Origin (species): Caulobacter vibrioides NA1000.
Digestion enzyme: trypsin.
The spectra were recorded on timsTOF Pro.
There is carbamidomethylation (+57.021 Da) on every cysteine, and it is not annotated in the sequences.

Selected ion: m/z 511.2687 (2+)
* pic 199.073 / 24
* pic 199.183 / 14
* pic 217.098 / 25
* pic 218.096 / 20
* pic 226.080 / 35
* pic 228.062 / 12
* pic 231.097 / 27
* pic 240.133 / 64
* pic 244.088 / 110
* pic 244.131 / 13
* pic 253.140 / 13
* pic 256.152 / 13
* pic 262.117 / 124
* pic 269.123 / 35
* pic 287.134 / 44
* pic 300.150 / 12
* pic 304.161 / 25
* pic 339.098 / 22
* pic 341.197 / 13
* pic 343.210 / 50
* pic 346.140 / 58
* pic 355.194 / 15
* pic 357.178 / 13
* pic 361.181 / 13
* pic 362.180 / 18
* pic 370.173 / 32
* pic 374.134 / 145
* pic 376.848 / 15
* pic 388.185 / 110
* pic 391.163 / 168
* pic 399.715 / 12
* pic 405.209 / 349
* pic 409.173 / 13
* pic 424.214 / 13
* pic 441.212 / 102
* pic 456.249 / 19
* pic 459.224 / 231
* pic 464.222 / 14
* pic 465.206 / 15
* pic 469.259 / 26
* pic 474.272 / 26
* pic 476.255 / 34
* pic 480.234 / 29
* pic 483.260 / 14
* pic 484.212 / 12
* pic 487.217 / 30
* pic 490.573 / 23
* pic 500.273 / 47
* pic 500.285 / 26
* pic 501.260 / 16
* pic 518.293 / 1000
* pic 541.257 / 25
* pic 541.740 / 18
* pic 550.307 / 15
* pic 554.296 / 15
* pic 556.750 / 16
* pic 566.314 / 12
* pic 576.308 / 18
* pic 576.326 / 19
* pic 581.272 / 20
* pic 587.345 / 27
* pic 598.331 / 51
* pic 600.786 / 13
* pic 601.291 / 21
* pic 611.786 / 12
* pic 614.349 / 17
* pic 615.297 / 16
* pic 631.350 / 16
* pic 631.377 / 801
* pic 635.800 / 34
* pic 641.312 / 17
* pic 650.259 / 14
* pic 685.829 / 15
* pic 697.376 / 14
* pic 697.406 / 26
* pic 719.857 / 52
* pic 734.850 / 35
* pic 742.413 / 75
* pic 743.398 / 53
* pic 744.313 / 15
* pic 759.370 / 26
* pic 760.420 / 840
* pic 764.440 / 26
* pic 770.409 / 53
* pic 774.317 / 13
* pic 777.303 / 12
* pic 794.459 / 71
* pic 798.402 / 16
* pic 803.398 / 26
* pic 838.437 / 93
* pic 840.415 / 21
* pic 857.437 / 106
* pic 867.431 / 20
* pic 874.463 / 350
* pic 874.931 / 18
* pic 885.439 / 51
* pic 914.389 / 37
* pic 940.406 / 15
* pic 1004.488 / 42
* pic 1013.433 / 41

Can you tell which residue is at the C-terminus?
R (arginine).

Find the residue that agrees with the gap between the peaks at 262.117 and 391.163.
Observed difference: 129.046. Matching residue: glutamate (E). Residue mass: 129.043.

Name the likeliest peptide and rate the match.
1) FNELLTER - 0.99

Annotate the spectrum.
304.161: y2 | 405.209: y3 | 518.293: y4 | 631.377: y5 | 760.420: y6 | 874.463: y7 | 262.117: b2 | 391.163: b3 | 287.134: y2-NH3 | 388.185: y3-NH3 | 500.285: y4-H2O | 614.349: y5-NH3 | 742.413: y6-H2O | 743.398: y6-NH3 | 857.437: y7-NH3 | 374.134: b3-NH3 | 487.217: b4-NH3 | 231.097: int(TE) | 357.178: int(NEL)

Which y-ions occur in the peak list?
y2, y3, y4, y5, y6 and y7.